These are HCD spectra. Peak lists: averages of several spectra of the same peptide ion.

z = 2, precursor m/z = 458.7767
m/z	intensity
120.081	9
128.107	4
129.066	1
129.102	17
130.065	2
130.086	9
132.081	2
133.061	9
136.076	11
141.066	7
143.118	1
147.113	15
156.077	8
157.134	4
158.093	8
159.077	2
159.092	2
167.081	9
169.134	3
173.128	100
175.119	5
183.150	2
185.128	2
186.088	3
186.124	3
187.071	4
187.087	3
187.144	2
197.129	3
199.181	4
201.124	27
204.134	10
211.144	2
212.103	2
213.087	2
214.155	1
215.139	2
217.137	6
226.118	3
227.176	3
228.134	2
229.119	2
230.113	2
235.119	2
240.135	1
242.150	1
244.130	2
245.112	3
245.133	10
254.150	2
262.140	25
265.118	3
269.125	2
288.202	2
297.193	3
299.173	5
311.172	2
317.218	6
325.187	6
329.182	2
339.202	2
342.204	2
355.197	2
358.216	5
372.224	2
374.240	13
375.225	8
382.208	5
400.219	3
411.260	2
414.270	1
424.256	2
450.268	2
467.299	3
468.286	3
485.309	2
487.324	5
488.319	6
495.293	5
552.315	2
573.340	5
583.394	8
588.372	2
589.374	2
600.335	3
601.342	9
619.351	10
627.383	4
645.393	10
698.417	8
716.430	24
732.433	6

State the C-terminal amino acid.
That is lysine (K).

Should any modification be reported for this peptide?
The answer is no.

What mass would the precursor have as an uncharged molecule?
Result 915.539 Da; calc: (m/z − 1.00728) × 2.

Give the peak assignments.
[(147.11, "y1 +K"), (204.13, "y2 +G"), (317.22, "y3 +L"), (374.24, "y4 +G"), (487.32, "y5 +L"), (588.37, "y6 +T"), (645.39, "y7 +G"), (716.43, "y8 +A"), (201.12, "b2 +SL"), (329.18, "b4 +AG"), (600.34, "b7 +TLG"), (129.10, "y1-H2O"), (130.09, "y1-NH3"), (186.12, "y2-H2O"), (627.38, "y7-H2O"), (698.42, "y8-H2O"), (254.15, "b3-H2O"), (311.17, "b4-H2O"), (173.13, "a2"), (450.27, "precursor-NH3²⁺"), (129.07, "int(AG)"), (141.07, "int(GT-H2O)"), (157.13, "int(LA-CO)"), (159.08, "int(GT)"), (185.13, "int(LA)"), (187.14, "int(TL-CO)"), (197.13, "int(TL-H2O)"), (212.10, "int(AGT-H2O)"), (215.14, "int(TL)"), (228.13, "int(GLG)"), (230.11, "int(AGT)"), (242.15, "int(LAG)")]

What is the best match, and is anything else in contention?
SLAGTLGLGK 0.99

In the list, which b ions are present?
b2, b4 and b7.